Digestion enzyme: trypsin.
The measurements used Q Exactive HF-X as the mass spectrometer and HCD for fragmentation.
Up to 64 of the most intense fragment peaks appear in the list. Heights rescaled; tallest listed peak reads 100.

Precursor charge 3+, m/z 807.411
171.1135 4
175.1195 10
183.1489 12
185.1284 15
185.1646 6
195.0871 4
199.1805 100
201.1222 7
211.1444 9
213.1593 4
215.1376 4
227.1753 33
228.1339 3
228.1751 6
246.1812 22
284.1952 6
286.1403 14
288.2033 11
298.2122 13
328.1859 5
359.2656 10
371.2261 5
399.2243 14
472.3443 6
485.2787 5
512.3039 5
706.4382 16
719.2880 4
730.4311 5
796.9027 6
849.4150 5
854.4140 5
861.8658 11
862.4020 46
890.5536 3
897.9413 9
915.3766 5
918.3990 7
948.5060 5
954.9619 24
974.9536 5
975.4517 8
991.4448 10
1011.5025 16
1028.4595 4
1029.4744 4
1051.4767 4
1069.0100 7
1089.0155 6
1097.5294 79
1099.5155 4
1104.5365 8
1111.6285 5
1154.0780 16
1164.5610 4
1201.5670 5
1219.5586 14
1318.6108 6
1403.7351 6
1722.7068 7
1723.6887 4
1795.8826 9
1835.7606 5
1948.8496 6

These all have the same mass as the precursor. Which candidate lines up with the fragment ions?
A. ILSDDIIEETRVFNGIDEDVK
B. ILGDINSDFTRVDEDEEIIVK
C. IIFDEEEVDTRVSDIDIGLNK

ILGDINSDFTRVDEDEEIIVK, candidate B. Matched b and y ions per candidate: 4 for A, 18 for B and 4 for C.

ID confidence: high
Peak identities: 171.1135 [internal-LG], 185.1646 [internal-IV-CO], 199.1805 [a2], 213.1593 [internal-IV], 227.1753 [b2], 228.1339 [internal-IN], 246.1812 [y2], 284.1952 [b3], 286.1403 [internal-LGD], 359.2656 [y3], 371.2261 [a4], 399.2243 [b4], 472.3443 [y4], 512.3039 [b5], 730.4311 [y6], 796.9027 [y13^2], 854.4140 [y14^2], 897.9413 [y15^2], 954.9619 [y16^2], 974.9536 [b17^2], 975.4517 [b17^2+i], 1011.5025 [y17^2], 1069.0100 [y18^2], 1089.0155 [y19-NH3^2], 1097.5294 [y19^2], 1154.0780 [y20^2], 1948.8496 [b17]